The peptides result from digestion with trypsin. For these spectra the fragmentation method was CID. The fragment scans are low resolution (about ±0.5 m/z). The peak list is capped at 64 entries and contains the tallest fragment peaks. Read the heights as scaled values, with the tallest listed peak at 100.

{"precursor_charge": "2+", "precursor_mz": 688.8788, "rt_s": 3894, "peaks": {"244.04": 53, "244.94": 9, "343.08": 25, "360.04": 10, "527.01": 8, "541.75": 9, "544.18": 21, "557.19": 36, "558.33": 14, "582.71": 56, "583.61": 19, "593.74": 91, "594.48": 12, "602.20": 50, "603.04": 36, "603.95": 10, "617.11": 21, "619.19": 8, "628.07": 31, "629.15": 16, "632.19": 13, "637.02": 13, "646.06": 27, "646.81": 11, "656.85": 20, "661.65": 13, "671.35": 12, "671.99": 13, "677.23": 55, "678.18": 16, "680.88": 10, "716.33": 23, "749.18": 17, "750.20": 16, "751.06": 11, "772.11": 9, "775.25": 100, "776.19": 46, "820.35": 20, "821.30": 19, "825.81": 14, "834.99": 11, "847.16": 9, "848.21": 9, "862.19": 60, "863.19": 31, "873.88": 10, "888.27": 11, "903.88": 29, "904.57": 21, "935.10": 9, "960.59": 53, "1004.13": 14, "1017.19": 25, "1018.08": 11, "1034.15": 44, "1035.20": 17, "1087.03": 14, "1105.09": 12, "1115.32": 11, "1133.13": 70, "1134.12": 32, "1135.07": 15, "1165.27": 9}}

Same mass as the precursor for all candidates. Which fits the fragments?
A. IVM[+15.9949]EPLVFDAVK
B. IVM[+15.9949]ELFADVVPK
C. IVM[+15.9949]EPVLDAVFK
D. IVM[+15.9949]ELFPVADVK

B, sequence IVM[+15.9949]ELFADVVPK.

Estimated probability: 0.99
Ion assignments: [(244.04, "y_2"), (343.08, "y_3"), (557.19, "y_5"), (628.07, "y_6"), (775.25, "y_7"), (888.27, "y_8"), (582.71, "y_10²⁺"), (632.19, "y_11²⁺"), (360.04, "b_3"), (602.20, "b_5"), (749.18, "b_6"), (820.35, "b_7"), (935.10, "b_8"), (1034.15, "b_9"), (1115.32, "b_10-H2O"), (558.33, "y_5+i"), (629.15, "y_6+i"), (776.19, "y_7+i"), (1035.20, "b_9+i")]